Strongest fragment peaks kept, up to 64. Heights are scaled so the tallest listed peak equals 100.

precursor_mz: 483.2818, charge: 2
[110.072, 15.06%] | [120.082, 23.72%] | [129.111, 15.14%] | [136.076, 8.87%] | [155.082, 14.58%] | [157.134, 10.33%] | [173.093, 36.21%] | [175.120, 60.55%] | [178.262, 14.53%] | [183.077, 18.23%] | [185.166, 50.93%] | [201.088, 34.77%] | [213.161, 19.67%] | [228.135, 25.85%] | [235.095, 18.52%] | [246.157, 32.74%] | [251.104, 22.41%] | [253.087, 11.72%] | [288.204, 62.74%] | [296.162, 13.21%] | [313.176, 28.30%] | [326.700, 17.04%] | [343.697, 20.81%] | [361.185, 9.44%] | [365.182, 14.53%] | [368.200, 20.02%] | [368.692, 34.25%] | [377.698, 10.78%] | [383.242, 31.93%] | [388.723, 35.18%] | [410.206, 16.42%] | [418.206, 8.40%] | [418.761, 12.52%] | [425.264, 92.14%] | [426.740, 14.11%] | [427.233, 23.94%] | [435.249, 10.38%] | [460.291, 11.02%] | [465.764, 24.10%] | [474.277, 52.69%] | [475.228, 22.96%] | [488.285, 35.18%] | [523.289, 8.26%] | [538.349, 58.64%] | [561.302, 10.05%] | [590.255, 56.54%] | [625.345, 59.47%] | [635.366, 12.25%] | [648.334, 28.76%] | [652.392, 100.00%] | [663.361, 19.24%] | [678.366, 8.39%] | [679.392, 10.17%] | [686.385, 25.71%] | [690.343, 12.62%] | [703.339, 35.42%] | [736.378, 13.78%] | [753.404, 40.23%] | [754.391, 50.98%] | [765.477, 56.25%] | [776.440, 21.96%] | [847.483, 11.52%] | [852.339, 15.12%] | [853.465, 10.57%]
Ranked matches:
- EALNIHLR (confidence 99%)
PTMs: none | Formula: C42H72N14O12 | Theoretical neutral mass: 964.5454 Da | Backbone bonds with an ion: 7 of 7 | Neutral mass: 964.549 Da | Residues the ladder does not order: none
Fragment matches:
mz,ion
652.392,y5
425.264,y3
288.204,y2
175.120,y1
538.349,y4
765.477,y6
474.277,p-H2O 2+
173.093,a2
201.088,b2
383.242,y6 2+
228.135,internal LN
183.077,b2-H2O
326.700,y5 2+
410.206,b4-H2O
110.072,imm H
296.162,b3-H2O
418.761,y7 2+
635.366,y5-NH3
678.366,b6
523.289,b5-H2O

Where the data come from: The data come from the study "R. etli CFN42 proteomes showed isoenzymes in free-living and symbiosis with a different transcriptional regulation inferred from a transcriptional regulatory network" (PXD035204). The sample is from Rhizobium etli CFN 42. Conditions of this sample: strain: CFN42; material: bacteroids from root nodules; setting: symbiosis with Phaseolus vulgaris; time: 18 days post-inoculation. The sample was digested using trypsin. Instrument and fragmentation method: LTQ, HCD.